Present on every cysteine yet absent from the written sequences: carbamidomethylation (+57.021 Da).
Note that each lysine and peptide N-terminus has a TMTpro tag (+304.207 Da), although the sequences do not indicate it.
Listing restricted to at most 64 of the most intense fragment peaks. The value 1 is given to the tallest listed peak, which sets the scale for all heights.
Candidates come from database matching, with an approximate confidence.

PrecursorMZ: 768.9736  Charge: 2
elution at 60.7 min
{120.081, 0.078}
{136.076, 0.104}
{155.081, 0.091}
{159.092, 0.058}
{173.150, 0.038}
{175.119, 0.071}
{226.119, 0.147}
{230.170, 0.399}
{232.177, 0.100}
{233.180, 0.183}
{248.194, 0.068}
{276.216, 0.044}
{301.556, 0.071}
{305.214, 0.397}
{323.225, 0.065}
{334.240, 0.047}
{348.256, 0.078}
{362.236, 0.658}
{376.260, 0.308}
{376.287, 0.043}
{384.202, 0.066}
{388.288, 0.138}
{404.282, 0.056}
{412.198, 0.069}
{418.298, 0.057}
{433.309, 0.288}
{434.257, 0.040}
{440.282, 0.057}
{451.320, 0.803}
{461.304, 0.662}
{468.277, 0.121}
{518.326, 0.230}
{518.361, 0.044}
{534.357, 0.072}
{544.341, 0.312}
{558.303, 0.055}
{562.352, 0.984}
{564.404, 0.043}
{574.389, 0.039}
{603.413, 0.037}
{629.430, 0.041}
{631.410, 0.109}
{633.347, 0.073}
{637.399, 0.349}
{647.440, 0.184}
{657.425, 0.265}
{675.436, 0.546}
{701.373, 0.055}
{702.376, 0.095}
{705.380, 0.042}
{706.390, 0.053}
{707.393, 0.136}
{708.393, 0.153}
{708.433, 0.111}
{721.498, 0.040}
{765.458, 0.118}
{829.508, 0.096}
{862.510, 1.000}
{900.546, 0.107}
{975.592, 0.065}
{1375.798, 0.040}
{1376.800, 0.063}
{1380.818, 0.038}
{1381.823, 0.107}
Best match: GVTLPGAWK (confidence 99%)
Modifications: only the fixed ones | Calculated mass: 1535.9321 Da | Error: +0.4 ppm | From protein: Sodium-dependent proline transporter (Slc6a7, P28573) | Precursor neutral mass: 1535.933 Da | Stretches of unproven order: none
Ion assignments: y1 at 451.32, y2 at 637.40, y3 at 708.43, y4 at 765.46, y5 at 862.51, y6 at 975.59, b1 at 362.24, b2 at 461.30, b3 at 562.35, b4 at 675.44, b6 at 829.51, b7 at 900.55, b3-H2O at 544.34, b4-H2O at 657.43, a1 at 334.24, a2 at 433.31, a3 at 534.36, a4 at 647.44, int(PG) at 155.08, int(PGA) at 226.12, int(PGAW) at 412.20, Imm-W at 159.09, tag ion at 305.21

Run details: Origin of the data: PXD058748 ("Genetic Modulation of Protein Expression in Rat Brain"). Sampled organism(s): Rattus norvegicus. Digest: trypsin. Fragment spectra were generated by HCD and measured on Orbitrap Fusion.